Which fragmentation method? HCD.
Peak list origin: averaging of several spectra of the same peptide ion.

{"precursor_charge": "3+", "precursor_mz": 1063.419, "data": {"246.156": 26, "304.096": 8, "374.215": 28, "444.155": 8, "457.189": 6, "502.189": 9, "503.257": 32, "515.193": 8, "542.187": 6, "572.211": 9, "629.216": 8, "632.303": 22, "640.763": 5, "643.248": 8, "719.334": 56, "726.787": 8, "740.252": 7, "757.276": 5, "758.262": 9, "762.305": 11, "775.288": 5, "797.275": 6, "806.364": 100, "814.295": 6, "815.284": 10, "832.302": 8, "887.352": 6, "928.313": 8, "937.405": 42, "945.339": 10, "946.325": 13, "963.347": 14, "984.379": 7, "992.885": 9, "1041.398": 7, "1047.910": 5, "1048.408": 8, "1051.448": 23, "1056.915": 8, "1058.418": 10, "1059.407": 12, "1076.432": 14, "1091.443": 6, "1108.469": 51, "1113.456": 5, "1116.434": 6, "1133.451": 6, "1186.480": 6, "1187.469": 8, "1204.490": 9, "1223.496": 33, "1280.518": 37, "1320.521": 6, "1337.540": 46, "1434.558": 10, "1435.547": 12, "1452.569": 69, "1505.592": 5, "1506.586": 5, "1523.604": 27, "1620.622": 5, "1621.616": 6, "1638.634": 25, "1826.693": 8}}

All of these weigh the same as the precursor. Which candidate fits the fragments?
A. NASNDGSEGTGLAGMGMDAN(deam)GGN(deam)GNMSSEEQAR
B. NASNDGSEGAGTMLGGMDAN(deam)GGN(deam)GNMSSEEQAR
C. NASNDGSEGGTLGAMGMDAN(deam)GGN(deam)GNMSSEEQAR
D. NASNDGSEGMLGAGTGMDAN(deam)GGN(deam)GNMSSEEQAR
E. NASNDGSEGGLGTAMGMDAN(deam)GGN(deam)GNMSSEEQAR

NASNDGSEGMLGAGTGMDAN(deam)GGN(deam)GNMSSEEQAR, labeled D. Count the b and y ions that match: 22 for A, 22 for B, 22 for C, 29 for D and 23 for E.

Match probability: 99%
Explained peaks:
m/z 246.156: y2
m/z 304.096: int. GMD
m/z 374.215: y3
m/z 502.189: b5
m/z 503.257: y4
m/z 542.187: b6-NH3
m/z 629.216: b7-NH3
m/z 632.303: y5
m/z 640.763: y12^2
m/z 719.334: y6
m/z 726.787: y14^2
m/z 757.276: b8-H2O
m/z 758.262: b8-NH3
m/z 762.305: y15^2
m/z 775.288: b8
m/z 806.364: y7
m/z 814.295: b9-H2O
m/z 815.284: b9-NH3
m/z 832.302: b9
m/z 937.405: y8
m/z 945.339: b10-H2O
m/z 946.325: b10-NH3
m/z 963.347: b10
m/z 984.379: y20-NH3^2
m/z 992.885: y20^2
m/z 1047.910: y22-H2O^2
m/z 1048.408: y22-NH3^2
m/z 1051.448: y9
m/z 1056.915: y22^2
m/z 1058.418: b11-H2O
m/z 1059.407: b11-NH3
m/z 1076.432: b11
m/z 1091.443: y10-NH3
m/z 1108.469: y10
m/z 1113.456: y23^2
m/z 1116.434: b12-NH3
m/z 1133.451: b12
m/z 1186.480: b13-H2O
m/z 1187.469: b13-NH3
m/z 1204.490: b13
m/z 1223.496: y11
m/z 1280.518: y12
m/z 1320.521: y13-NH3
m/z 1337.540: y13
m/z 1434.558: y14-H2O
m/z 1435.547: y14-NH3
m/z 1452.569: y14
m/z 1505.592: y15-H2O
m/z 1506.586: y15-NH3
m/z 1523.604: y15
m/z 1620.622: y16-H2O
m/z 1621.616: y16-NH3
m/z 1638.634: y16
m/z 1826.693: y18